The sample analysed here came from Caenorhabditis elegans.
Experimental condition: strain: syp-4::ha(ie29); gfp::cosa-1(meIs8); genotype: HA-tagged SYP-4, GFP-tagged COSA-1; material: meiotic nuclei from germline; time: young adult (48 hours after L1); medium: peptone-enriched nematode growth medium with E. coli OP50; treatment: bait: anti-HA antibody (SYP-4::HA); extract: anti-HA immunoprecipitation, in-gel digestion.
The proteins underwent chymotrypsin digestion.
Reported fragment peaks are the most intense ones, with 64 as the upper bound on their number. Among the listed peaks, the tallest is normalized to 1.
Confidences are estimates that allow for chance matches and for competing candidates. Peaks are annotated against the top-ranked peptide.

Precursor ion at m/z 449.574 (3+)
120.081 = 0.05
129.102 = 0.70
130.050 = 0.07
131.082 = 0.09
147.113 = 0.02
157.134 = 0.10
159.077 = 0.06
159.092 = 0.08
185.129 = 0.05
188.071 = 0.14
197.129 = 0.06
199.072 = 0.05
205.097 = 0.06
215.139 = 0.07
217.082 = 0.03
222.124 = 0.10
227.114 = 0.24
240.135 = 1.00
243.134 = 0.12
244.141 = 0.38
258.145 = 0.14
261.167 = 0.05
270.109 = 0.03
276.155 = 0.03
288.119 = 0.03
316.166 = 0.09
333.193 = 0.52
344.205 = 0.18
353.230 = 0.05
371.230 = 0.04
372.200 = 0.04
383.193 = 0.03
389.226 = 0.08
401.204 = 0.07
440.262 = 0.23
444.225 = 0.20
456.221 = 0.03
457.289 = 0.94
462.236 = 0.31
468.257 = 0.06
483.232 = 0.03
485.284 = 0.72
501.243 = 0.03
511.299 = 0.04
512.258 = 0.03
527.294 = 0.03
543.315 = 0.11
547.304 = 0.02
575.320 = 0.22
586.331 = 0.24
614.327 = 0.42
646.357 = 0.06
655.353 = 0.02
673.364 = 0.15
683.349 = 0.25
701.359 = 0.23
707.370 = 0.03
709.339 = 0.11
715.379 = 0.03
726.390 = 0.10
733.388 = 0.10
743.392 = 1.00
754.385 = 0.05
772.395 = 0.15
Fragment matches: 205.10 -> y1 +W, 333.19 -> y2 +K, 462.24 -> y3 +E, 575.32 -> y4 +I, 646.36 -> y5 +A, 733.39 -> y6 +S, 244.14 -> b2 +SR, 372.20 -> b3 +Q, 485.28 -> b4 +I, 614.33 -> b5 +E, 701.36 -> b6 +S, 772.40 -> b7 +A, 316.17 -> y2-17, 444.23 -> y3-18, 715.38 -> y6-18, 227.11 -> b2-17, 468.26 -> b4-17, 683.35 -> b6-18, 754.39 -> b7-18, 344.21 -> a3, 457.29 -> a4, 586.33 -> a5, 673.36 -> a6, 131.08 -> internal SA-28, 157.13 -> internal AI-28, 159.08 -> internal SA, 185.13 -> internal AI, 199.07 -> internal ES-18, 215.14 -> internal IE-28, 217.08 -> internal ES, 240.14 -> internal EK-18, 243.13 -> internal IE, 258.15 -> internal EK, 270.11 -> internal ESA-18, 288.12 -> internal ESA, 371.23 -> internal IEK, 401.20 -> internal IESA, 527.29 -> internal RQIE, 159.09 -> W immonium
Rank 1: SRQIESAIEKW (0.99)
Modifications: none
Formula: C59H95N17O19
Calculated monoisotopic mass: 1345.6990 Da
Share of listed intensity explained: 71%
Backbone bonds with an ion: 9 of 10
Neutral mass: 1345.700 Da